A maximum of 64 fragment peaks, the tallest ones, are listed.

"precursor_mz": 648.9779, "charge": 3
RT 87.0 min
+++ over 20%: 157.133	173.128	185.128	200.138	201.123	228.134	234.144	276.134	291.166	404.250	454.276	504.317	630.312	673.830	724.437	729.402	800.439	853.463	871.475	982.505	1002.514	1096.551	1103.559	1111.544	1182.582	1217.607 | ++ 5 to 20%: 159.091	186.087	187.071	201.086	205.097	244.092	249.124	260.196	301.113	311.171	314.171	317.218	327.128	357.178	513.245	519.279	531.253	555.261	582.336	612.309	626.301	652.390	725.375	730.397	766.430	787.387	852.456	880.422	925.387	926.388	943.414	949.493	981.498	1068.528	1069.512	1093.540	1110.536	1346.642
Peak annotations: 871.475 y(8) | 800.439 y(7) | 1002.514 y(9) | 729.402 y(6) | 1217.607 y(11) | 1103.559 y(10) | 673.830 y(12)++ | 454.276 y(4) | 943.414 b(10) | 301.113 internal GEN | 926.388 b(10)-NH3 | 787.387 y(14)++ | 582.336 y(5) | 186.087 b(3) | 1346.642 y(12) | 880.422 y(16)++ | 357.178 internal ENL | 317.218 y(3)
ID: GGAGENLENTMAAFQHAVK
Assignment confidence: 99%
Calculated mass: 1943.9160 Da
Intensity explained: 27%
Bonds covered: 12 of 18
Taxon: Homo sapiens
Measured neutral mass: 1943.912 Da
Another precursor seems to contribute: IAEESNFPFIK (2+), giving 185.128 b(2) | 260.196 y(2) | 314.171 b(3) | 504.317 y(4) | 852.456 y(7) | 981.498 y(8) | 1110.536 y(9)

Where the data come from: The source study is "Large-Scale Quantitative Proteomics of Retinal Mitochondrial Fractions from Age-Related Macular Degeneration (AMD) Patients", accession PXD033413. The analysed material came from Homo sapiens. Protease for the digest: trypsin. The mass spectrometer was Orbitrap Fusion Lumos.